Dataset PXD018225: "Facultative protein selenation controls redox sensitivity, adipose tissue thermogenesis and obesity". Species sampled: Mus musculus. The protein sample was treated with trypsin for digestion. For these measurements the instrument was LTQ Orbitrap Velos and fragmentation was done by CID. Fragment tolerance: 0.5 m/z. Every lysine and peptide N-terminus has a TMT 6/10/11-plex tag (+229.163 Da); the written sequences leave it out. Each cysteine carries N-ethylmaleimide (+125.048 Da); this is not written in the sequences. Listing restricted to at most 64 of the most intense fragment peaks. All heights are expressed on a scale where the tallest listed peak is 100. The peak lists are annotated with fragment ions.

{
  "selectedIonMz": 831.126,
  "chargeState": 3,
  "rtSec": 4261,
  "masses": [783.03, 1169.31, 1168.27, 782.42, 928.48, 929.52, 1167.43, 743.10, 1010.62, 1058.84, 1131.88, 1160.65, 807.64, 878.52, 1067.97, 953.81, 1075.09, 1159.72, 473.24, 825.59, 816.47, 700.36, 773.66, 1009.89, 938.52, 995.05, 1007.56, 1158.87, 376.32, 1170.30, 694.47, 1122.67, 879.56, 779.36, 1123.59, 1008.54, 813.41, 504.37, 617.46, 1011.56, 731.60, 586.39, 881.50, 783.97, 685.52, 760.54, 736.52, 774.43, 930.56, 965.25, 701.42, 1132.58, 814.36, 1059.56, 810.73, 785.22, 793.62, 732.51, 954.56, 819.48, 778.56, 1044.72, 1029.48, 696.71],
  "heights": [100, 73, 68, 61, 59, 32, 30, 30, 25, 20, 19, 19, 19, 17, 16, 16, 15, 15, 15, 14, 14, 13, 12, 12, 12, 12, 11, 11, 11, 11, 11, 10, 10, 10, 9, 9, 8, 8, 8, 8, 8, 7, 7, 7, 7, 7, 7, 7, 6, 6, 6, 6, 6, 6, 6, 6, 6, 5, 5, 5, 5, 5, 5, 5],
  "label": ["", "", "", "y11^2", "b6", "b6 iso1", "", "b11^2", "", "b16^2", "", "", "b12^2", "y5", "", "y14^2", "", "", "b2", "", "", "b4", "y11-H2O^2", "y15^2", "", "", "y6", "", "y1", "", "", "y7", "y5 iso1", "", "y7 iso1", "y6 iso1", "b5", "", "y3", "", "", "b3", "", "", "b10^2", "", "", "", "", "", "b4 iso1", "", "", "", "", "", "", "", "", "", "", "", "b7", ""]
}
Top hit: NEINIDTLARDEFNLQK
ID confidence: 0.99
Chemical formula: C103[13C]8H181N27[15N]2O35
Calculated mass: 2490.3484 Da
Source protein: ER membrane protein complex subunit 1 (Emc1, Q8C7X2)
Position in protein: 522-538
Neutral mass: 2490.356 Da